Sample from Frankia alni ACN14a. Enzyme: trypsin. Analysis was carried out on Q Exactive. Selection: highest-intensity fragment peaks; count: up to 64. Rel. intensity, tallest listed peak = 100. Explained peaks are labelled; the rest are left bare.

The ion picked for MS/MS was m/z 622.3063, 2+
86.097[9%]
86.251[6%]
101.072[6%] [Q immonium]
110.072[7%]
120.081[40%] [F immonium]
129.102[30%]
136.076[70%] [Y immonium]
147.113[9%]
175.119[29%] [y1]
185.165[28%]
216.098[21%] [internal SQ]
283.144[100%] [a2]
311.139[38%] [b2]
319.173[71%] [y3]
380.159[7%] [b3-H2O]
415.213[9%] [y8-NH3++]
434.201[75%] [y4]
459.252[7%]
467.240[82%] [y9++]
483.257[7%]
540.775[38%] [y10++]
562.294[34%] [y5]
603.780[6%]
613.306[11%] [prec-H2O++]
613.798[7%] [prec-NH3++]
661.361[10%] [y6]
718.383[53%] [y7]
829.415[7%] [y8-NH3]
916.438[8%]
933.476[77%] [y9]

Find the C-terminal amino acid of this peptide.
Arginine, R.

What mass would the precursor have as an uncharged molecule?
In daltons, 1242.598, from (m/z − 1.00728) × 2.

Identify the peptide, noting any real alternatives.
YFSQGVKN(deam)GSR (almost certain)

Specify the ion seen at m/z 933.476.
The ion y9 accounts for m/z 933.476: the last 9 residues (SQGVKNGSR), charge 1+.

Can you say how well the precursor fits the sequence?
Theoretical m/z 622.3069; mass error -1.0 ppm.

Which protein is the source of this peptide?
Phytanoyl-CoA dioxygenase family protein (FRAAL6244, Q0RCF8), residues 160 to 170.